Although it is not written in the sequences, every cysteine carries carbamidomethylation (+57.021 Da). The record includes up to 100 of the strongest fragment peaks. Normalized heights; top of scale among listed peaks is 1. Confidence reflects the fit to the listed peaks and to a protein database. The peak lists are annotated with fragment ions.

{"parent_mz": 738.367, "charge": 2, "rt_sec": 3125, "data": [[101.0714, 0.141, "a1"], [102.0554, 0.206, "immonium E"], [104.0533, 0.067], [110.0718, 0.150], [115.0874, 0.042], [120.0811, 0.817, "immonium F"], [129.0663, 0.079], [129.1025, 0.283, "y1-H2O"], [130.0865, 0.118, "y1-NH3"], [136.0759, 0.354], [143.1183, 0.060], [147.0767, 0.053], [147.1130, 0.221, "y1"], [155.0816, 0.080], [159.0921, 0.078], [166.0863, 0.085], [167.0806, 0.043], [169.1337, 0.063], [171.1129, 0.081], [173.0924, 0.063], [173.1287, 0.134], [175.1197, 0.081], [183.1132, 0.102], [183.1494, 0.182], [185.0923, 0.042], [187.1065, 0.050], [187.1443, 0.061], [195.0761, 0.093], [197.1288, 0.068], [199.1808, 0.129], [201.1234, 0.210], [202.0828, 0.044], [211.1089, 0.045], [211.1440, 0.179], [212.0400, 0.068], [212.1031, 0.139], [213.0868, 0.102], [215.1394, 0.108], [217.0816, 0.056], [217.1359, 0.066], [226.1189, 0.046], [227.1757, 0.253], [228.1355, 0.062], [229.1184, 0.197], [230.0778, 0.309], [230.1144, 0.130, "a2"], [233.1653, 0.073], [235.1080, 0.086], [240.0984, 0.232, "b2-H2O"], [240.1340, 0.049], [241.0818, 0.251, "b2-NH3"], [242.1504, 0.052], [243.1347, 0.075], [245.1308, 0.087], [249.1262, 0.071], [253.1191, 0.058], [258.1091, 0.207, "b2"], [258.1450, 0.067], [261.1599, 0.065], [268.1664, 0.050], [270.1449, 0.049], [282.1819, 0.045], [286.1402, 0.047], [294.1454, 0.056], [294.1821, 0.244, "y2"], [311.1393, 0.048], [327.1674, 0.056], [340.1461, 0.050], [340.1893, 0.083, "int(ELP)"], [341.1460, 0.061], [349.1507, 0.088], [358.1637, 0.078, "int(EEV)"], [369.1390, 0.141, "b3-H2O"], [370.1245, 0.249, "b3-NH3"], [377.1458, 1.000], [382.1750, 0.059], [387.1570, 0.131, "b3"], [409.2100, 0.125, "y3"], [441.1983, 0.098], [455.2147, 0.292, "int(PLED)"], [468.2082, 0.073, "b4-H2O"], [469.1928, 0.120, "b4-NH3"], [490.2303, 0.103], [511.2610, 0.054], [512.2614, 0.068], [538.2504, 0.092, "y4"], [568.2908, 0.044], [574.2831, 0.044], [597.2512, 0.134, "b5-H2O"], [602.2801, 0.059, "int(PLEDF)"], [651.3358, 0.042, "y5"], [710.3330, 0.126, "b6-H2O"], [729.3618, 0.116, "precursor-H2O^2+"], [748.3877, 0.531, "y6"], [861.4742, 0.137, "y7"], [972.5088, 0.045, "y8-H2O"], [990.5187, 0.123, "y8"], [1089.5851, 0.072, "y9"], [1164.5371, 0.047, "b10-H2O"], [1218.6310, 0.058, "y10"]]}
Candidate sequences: {"QEEVELPLEDFK": "99%"}
PTMs: none
Elemental formula: C66H102N14O24
Theoretical neutral mass: 1474.7191 Da
Intensity explained: 46%
Bonds covered: 10 of 11
Species: Saccharomyces cerevisiae
Neutral mass: 1474.719 Da

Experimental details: organism=Saccharomyces cerevisiae. The sample was digested using trypsin. Mass spectrometer: Q Exactive HF. Fragmentation method: HCD.